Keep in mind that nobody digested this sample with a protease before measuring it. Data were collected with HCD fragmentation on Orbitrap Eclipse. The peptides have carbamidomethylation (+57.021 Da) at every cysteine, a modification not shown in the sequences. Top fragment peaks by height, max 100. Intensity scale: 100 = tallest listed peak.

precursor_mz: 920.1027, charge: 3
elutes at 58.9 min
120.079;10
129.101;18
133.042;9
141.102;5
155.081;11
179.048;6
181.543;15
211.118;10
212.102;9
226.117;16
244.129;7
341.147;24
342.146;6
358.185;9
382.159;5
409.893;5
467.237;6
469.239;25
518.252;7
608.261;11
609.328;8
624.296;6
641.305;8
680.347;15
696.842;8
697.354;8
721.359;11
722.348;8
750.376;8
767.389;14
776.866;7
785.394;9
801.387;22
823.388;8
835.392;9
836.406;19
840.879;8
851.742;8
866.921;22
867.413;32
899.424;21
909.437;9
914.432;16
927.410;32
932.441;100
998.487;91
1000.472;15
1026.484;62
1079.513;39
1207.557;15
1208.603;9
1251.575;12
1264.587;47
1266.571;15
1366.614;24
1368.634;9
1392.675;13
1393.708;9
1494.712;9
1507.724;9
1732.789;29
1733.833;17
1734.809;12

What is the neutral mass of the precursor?
Mass (neutral) 2757.286 Da, computed as (m/z − 1.00728) × 3.

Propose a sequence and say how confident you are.
ARFFSASCVPGADKGQFPNLCRLC
Confidence in the match: confident

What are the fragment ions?
F immonium at 120.079; C(cam) immonium at 133.042; PG internal at 155.081; y1 at 179.048; b2-NH3 at 211.118; PN internal at 212.102; PGA internal at 226.117; DK internal at 244.129; PGAD internal at 341.147; b3-NH3 at 358.185; PGADK internal at 469.239; y4 at 608.261; y10-NH3++ at 624.296; b6 at 680.347; y11++ at 696.842; y5 at 721.359; b7 at 767.389; y6 at 835.392; y15++ at 866.921; precursor-NH3+++ at 914.432; b8 at 927.410; y7 at 932.441; a9 at 998.487; b9 at 1026.484; y8 at 1079.513; y9 at 1207.557; b12 at 1251.575; y10 at 1264.587; b13 at 1366.614; y11 at 1392.675; b14 at 1494.712; y12 at 1507.724

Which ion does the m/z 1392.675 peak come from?
You are looking at y11 at m/z 1392.675, which corresponds to the last 11 residues (KGQFPNLCRLC), charge 1+.

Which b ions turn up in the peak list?
b6, b7, b8, b9, b12, b13 and b14.

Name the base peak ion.
m/z: 932.441 | Ion: y7 | Description: the last 7 residues (PNLCRLC), charge 1+